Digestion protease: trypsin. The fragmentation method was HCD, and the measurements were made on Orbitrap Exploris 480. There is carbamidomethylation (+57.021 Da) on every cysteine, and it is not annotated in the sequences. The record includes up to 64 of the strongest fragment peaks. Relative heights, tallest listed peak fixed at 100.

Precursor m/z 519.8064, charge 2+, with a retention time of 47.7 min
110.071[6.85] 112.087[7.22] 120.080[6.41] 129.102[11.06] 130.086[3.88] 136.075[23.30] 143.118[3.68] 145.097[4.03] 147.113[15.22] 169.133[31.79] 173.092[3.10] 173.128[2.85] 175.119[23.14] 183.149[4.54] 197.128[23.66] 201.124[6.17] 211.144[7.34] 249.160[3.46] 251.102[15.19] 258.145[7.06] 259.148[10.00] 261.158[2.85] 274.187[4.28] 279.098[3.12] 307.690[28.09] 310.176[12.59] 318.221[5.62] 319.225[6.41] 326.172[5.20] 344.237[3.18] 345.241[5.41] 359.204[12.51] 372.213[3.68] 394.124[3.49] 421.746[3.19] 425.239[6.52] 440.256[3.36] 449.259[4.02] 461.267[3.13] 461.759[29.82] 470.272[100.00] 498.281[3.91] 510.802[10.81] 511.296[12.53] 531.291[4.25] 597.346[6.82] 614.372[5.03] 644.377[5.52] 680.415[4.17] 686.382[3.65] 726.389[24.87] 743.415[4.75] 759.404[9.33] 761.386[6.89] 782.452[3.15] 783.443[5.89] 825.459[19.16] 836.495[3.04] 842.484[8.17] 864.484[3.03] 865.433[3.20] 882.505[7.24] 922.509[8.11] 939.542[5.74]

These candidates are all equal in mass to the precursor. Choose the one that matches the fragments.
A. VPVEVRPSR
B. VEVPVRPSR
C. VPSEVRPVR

A, i.e. VPVEVRPSR.

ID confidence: very high
Peak annotations: {"imm R-17": 112.087, "a2": 169.133, "y1": 175.119, "b2": 197.128, "y5^2+": 307.690, "internal PVE": 326.172, "y3": 359.204, "y6^2+": 372.213, "y7^2+": 421.746, "b4": 425.239, "y8-18^2+": 461.267, "y8-17^2+": 461.759, "y8^2+": 470.272, "y4-17": 498.281, "precursor-18^2+": 510.802, "precursor-17^2+": 511.296, "y5-17": 597.346, "y5": 614.372, "b6": 680.415, "y6-17": 726.389, "y6": 743.415, "y7-17": 825.459, "y7": 842.484, "y8-17": 922.509, "y8": 939.542}